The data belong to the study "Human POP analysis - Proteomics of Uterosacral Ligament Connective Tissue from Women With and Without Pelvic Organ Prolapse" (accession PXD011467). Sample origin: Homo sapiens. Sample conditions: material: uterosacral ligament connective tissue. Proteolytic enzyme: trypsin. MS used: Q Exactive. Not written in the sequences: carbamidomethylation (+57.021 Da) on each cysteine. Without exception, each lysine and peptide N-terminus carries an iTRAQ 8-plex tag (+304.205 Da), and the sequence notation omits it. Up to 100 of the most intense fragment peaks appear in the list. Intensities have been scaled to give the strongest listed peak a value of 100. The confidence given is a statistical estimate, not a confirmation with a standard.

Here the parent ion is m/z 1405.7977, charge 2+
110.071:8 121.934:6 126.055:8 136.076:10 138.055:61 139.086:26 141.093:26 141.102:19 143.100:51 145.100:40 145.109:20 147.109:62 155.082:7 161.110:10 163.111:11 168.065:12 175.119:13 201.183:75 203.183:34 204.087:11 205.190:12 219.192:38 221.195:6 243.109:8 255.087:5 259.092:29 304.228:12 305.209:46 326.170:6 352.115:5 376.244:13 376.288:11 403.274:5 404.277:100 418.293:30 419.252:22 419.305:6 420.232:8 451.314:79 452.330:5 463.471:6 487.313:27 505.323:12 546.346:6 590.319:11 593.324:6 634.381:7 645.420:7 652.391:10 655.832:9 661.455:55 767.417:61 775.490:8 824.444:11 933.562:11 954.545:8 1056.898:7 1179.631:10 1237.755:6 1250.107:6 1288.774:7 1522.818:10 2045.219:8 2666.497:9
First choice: VTFN(+0.98)GLNQMIVIELGTNPLK (prob. 99%)
Modified residues: deamidation on N4; Elemental formula: C113[13C]14H212N30[15N]2O36S; Explained intensity: 36%; Taxon: Homo sapiens; Measured neutral mass: 2809.581 Da; Residues the ladder does not order: L6-Q8, M9-V11, I12-L14, G15-T16, P18-L19
Matched peaks:
* 451.314 = y1
* 661.455 = y3
* 775.490 = y4
* 933.562 = y6
* 1288.774 = y9
* 404.277 = b1
* 505.323 = b2
* 652.391 = b3
* 767.417 = b4
* 824.444 = b5
* 1179.631 = b8
* 1522.818 = b11
* 487.313 = b2-H2O
* 634.381 = b3-H2O
* 376.288 = a1
* 305.209 = whole tag